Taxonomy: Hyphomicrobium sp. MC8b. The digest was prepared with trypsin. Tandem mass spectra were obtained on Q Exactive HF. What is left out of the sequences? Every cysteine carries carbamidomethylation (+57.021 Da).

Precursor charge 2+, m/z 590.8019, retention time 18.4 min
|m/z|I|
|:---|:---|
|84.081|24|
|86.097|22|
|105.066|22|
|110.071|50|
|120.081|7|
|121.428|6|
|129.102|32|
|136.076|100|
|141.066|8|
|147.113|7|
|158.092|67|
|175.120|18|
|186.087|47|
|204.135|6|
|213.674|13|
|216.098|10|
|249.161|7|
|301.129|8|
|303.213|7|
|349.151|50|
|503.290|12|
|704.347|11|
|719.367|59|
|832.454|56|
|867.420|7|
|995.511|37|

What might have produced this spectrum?
NAYLSEAERK
ID confidence: 99%

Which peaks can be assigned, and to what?
immonium K-NH3 84.081
immonium L/I 86.097
y1-H2O 129.102
immonium Y 136.076
y1 147.113
a2 158.092
b2 186.087
y2 303.213
b3 349.151
y4 503.290
y6 719.367
y7 832.454
y8 995.511

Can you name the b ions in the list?
b2 and b3.

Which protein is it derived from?
Pantothenate synthetase (panC, A0A1I7N0N6, Hyphomicrobium facile), residues 192 to 201.

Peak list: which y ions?
y1, y2, y4, y6, y7 and y8.